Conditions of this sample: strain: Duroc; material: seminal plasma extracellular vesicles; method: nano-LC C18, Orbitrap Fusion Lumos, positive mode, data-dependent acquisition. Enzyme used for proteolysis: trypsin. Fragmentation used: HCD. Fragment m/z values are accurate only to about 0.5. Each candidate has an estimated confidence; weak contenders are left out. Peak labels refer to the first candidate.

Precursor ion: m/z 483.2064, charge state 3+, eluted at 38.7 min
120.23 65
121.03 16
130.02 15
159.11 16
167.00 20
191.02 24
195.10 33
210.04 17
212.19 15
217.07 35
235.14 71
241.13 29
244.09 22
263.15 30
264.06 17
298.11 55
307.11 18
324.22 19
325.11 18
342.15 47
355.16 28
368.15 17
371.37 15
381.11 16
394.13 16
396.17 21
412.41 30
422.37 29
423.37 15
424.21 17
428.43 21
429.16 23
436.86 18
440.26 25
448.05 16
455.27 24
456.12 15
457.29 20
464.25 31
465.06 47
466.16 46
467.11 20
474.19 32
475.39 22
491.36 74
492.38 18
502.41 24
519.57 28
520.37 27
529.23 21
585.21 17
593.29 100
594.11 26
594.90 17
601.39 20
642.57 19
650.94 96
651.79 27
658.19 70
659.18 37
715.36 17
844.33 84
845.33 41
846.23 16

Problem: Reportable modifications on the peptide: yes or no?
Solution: Yes, the peptide bears carbamidomethylation on C9.

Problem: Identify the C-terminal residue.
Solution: That is glutamate (E).

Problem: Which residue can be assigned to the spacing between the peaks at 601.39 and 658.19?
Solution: Peak-to-peak difference 56.80; matches glycine (G), residue mass 57.02.

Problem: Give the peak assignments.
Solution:
120.23  immonium F
130.02  y1-H2O
159.11  immonium W
235.14  a2
263.15  b2
396.17  b6++ or y9+++
424.21  b7++
464.25  y3
491.36  y7++
593.29  y9++
601.39  y4
650.94  y10++ or b10++
658.19  y5
659.18  y5 13C
844.33  y6
845.33  y6 13C

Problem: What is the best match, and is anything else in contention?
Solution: FDFGHWGHC(cam)RE
ID confidence: secure, 99%

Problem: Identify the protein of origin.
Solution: Seminal plasma acrosin inhibitor A1 (P00999), residues 49 to 59; number of other genes with the same peptide: 21.